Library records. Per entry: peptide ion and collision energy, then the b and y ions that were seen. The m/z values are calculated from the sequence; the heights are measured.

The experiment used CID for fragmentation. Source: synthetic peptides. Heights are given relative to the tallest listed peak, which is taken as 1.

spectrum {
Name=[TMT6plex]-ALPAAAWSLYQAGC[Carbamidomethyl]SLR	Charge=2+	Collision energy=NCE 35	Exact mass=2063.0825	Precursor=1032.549
# mass;Rel. Int.;ion
1650.806;1.00;y15
414.291;0.25;b2
1340.642;0.24;y11
1154.562;0.22;y10
1411.679;0.19;y12
954.446;0.17;y8
724.456;0.15;b6
653.418;0.14;b5
301.207;0.11;b1
910.535;0.11;b7
1482.716;0.11;y13
1763.890;0.09;y16
582.381;0.07;b4
1401.773;0.07;b11
997.567;0.06;b8
1067.530;0.06;y9
1553.753;0.06;y14
791.383;0.05;y7
1273.714;0.05;b10
1472.810;0.05;b12
1889.978;0.05;b16
592.287;0.04;y5
663.324;0.04;y6
1110.651;0.04;b9
535.266;0.03;y4
882.448;0.03;y16(2+)
670.824;0.02;y11(2+)
825.906;0.02;y15(2+)
1529.831;0.02;b13
1689.862;0.02;b14
477.727;0.01;y8(2+)
511.344;0.01;b3
534.269;0.01;y9(2+)
}

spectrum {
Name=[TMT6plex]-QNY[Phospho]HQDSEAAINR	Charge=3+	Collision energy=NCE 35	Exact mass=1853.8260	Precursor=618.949
# mass;Rel. Int.;ion
548.227;1.00;b6(2+)
490.713;0.91;b5(2+)
760.395;0.66;y7
875.422;0.65;y8
544.320;0.52;y5
852.360;0.40;b4
692.288;0.39;y11(2+)
656.264;0.34;b8(2+)
570.773;0.33;y10(2+)
426.684;0.31;b4(2+)
473.283;0.28;y4
591.743;0.25;b7(2+)
673.363;0.24;y6
715.301;0.22;b3
1003.480;0.21;y9
402.246;0.20;y3
380.701;0.18;y7(2+)
727.301;0.17;b10(2+)
783.843;0.11;b11(2+)
840.864;0.11;b12(2+)
472.272;0.10;b2
502.244;0.08;y9(2+)
289.162;0.06;y2
358.229;0.05;b1
438.215;0.04;y8(2+)
175.119;0.02;y1
}

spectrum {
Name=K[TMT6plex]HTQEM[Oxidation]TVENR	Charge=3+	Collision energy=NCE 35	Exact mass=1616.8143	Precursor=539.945
# mass;Rel. Int.;ion
495.324;1.00;b2
665.337;0.77;b9(2+)
289.162;0.70;y2
248.166;0.43;b2(2+)
418.204;0.40;y3
562.256;0.40;y9(2+)
427.240;0.33;b5(2+)
894.399;0.30;y7
362.719;0.27;b4(2+)
500.758;0.23;b6(2+)
298.690;0.20;b3(2+)
517.273;0.17;y4
600.816;0.17;b8(2+)
618.321;0.17;y5
765.356;0.17;y6
511.732;0.13;y8(2+)
722.359;0.10;b10(2+)
1022.457;0.10;y8
724.430;0.07;b4
175.119;0.03;y1
447.703;0.03;y7(2+)
551.282;0.03;b7(2+)
596.372;0.03;b3
630.786;0.03;y10(2+)
}

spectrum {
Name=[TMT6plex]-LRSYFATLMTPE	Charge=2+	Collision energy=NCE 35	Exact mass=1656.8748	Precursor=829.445
# mass;Rel. Int.;ion
707.392;1.00;b10(2+)
591.348;0.50;b8(2+)
656.868;0.43;b9(2+)
1413.776;0.38;b10
1312.729;0.22;b9
1181.688;0.16;b8
534.806;0.15;b7(2+)
245.113;0.10;y2
1068.604;0.10;b7
346.161;0.06;y3
967.556;0.06;b6
755.918;0.03;b11(2+)
896.519;0.03;b5
484.282;0.02;b6(2+)
749.451;0.02;b4
590.285;0.01;y5
1315.635;0.01;y11
}

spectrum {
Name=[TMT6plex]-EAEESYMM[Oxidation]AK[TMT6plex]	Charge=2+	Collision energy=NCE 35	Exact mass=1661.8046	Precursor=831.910
# mass;Rel. Int.;ion
688.335;1.00;b4
559.292;0.80;b3
975.484;0.63;y6
775.367;0.62;b5
1069.471;0.62;b7
359.213;0.59;b1
376.276;0.58;y1
1104.527;0.58;y7
1304.606;0.50;y9
938.430;0.48;b6
447.313;0.44;y2
1287.543;0.40;b9
725.389;0.39;y4
1216.506;0.33;b8
1233.569;0.32;y8
594.348;0.28;y3
888.452;0.21;y5
430.250;0.19;b2
488.246;0.07;y6(2+)
444.730;0.04;y5(2+)
552.767;0.03;y7(2+)
652.807;0.03;y9(2+)
617.288;0.02;y8(2+)
}

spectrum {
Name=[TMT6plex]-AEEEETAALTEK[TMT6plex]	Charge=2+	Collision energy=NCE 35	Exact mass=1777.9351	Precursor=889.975
# mass;Rel. Int.;ion
606.366;1.00;y3
1060.500;0.97;b8
817.378;0.86;b5
790.487;0.82;y5
376.276;0.75;y1
719.450;0.72;y4
962.572;0.72;y7
989.462;0.71;b7
1173.584;0.67;b9
688.335;0.63;b4
861.524;0.58;y6
559.292;0.56;b3
1220.657;0.49;y9
918.425;0.48;b6
430.250;0.47;b2
1091.615;0.45;y8
505.318;0.42;y2
1349.700;0.34;y10
1403.674;0.27;b11
1478.742;0.22;y11
1274.631;0.21;b10
301.207;0.18;b1
431.266;0.10;y6(2+)
675.354;0.01;y10(2+)
}

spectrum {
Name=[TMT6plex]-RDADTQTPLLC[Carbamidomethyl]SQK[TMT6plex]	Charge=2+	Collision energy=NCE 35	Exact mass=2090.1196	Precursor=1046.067
# mass;Rel. Int.;ion
1404.772;1.00;y10
687.362;0.79;b4
1074.618;0.32;y7
1017.516;0.22;b7
751.397;0.21;y4
1590.836;0.20;y12
501.298;0.14;b2
1175.666;0.14;y8
864.481;0.12;y5
1340.737;0.12;b10
376.276;0.10;y1
591.366;0.09;y3
916.469;0.09;b6
670.872;0.08;b10(2+)
1227.653;0.07;b9
572.335;0.06;b3
1715.858;0.06;b13
386.271;0.05;b1
858.433;0.05;b13(2+)
1705.863;0.05;y13
788.410;0.04;b5
977.565;0.04;y6
1519.799;0.04;y11
504.334;0.03;y2
702.890;0.03;y10(2+)
1303.724;0.03;y9
1587.800;0.03;b12
588.336;0.02;y8(2+)
614.330;0.02;b9(2+)
652.366;0.02;y9(2+)
760.403;0.02;y11(2+)
794.404;0.02;b12(2+)
795.922;0.02;y12(2+)
1500.768;0.02;b11
}

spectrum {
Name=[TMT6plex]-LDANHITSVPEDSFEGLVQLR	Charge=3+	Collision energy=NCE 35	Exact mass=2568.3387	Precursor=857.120
# mass;Rel. Int.;ion
582.306;1.00;y10(2+)
1389.701;0.77;y12
643.361;0.14;b4
780.420;0.11;b5
1180.652;0.11;b9
814.478;0.09;y7
1048.579;0.07;y9
524.793;0.06;y9(2+)
590.830;0.06;b9(2+)
838.928;0.06;y15(2+)
942.962;0.06;b15(2+)
1163.605;0.06;y10
804.907;0.05;b13(2+)
1028.015;0.05;b17(2+)
893.504;0.04;b6
961.547;0.04;y8
1141.579;0.04;b19(2+)
1676.849;0.04;y15
515.330;0.03;y4
744.888;0.03;y13(2+)
878.441;0.03;b14(2+)
971.473;0.03;b16(2+)
1056.540;0.03;y19(2+)
1077.549;0.03;b18(2+)
1114.053;0.03;y20(2+)
1198.121;0.03;b20(2+)
1575.801;0.03;y14
964.000;0.02;y17(2+)
994.552;0.02;b7
1021.021;0.02;y18(2+)
1081.584;0.02;b8
1292.648;0.02;y11
1488.769;0.02;y13
628.414;0.01;y5
703.878;0.01;b11(2+)
}

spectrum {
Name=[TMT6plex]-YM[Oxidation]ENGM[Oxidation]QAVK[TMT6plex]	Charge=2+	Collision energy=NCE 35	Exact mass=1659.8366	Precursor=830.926
# mass;Rel. Int.;ion
376.276;1.00;y1
1285.575;0.58;b9
669.312;0.31;b3
475.344;0.29;y2
992.540;0.29;y7
546.381;0.23;y3
1186.507;0.22;b8
393.234;0.19;b1
674.440;0.17;y4
783.354;0.15;b4
1268.618;0.15;y9
1115.470;0.13;b7
878.497;0.11;y6
987.411;0.09;b6
1121.582;0.09;y8
540.269;0.08;b2
840.376;0.04;b5
561.295;0.03;y8(2+)
496.773;0.02;y7(2+)
}

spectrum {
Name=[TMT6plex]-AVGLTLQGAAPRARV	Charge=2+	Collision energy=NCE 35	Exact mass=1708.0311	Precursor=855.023
# mass;Rel. Int.;ion
796.483;1.00;b14(2+)
797.474;0.22;y8
1111.667;0.15;b10
784.513;0.10;b6
570.381;0.09;b4
912.572;0.09;b7
1040.630;0.09;b9
671.429;0.08;b5
400.276;0.07;b2
457.297;0.06;b3
301.207;0.05;b1
682.914;0.05;b12(2+)
704.923;0.05;y14(2+)
598.378;0.04;y5
655.389;0.04;y13(2+)
718.433;0.04;b13(2+)
969.593;0.04;b8
626.878;0.03;y12(2+)
740.453;0.03;y7
925.533;0.03;y9
1139.664;0.03;y11
1309.770;0.03;y13
1364.821;0.03;b12
1435.858;0.03;b13
345.224;0.02;y3
669.415;0.02;y6
1038.617;0.02;y10
1408.838;0.02;y14
}

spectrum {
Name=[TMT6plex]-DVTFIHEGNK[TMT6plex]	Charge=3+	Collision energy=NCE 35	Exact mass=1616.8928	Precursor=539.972
# mass;Rel. Int.;ion
805.466;1.00;b5
676.383;0.78;y4
547.340;0.77;y3
471.766;0.56;b6(2+)
407.224;0.43;y5(2+)
692.382;0.37;b4
490.319;0.22;y2
376.276;0.21;y1
621.819;0.15;b9(2+)
813.442;0.12;y5
564.798;0.10;b8(2+)
345.197;0.06;b1
463.766;0.05;y6(2+)
637.359;0.05;y9(2+)
545.313;0.04;b3
587.825;0.04;y8(2+)
444.266;0.02;b2
942.525;0.02;b6
}

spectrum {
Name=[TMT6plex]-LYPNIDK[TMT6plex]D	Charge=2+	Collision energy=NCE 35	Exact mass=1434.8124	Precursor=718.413
# mass;Rel. Int.;ion
930.509;1.00;y6
491.303;0.66;y2
945.524;0.59;b6
506.318;0.57;b2
343.254;0.41;b1
1093.573;0.36;y7
651.895;0.34;b7(2+)
606.330;0.09;y3
830.497;0.06;b5
833.457;0.06;y5
547.290;0.04;y7(2+)
603.370;0.04;b3
465.758;0.02;y6(2+)
360.210;0.01;y4(2+)
}

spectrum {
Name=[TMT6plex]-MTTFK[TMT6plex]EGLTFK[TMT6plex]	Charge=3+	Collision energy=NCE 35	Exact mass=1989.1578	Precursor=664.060
# mass;Rel. Int.;ion
598.841;1.00;b6(2+)
815.484;0.98;y10(2+)
794.497;0.61;y5
627.352;0.59;b7(2+)
683.894;0.53;b8(2+)
624.392;0.48;y3
734.418;0.41;b9(2+)
534.320;0.37;b5(2+)
764.961;0.36;y9(2+)
523.344;0.34;y2
376.276;0.24;y1
640.903;0.24;y7(2+)
361.211;0.23;b1
923.540;0.23;y6
714.437;0.21;y8(2+)
807.952;0.20;b10(2+)
737.476;0.15;y4
462.258;0.10;b2
563.306;0.09;b3
710.374;0.08;b4
1196.675;0.03;b6
1366.781;0.03;b8
1067.632;0.02;b5
188.642;0.01;y1(2+)
312.700;0.01;y3(2+)
1253.696;0.01;b7
}

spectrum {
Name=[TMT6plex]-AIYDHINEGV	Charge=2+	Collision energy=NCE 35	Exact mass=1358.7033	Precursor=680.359
# mass;Rel. Int.;ion
593.309;1.00;b8(2+)
528.787;0.53;b7(2+)
621.819;0.36;b9(2+)
942.525;0.35;b6
415.224;0.28;b5(2+)
829.441;0.23;b5
692.382;0.16;b4
471.766;0.10;b6(2+)
418.193;0.05;y4
530.259;0.05;y9(2+)
301.207;0.04;b1
668.336;0.04;y6
414.291;0.03;b2
531.277;0.03;y5
577.355;0.03;b3
304.150;0.01;y3
783.363;0.01;y7
946.427;0.01;y8
1056.568;0.01;b7
}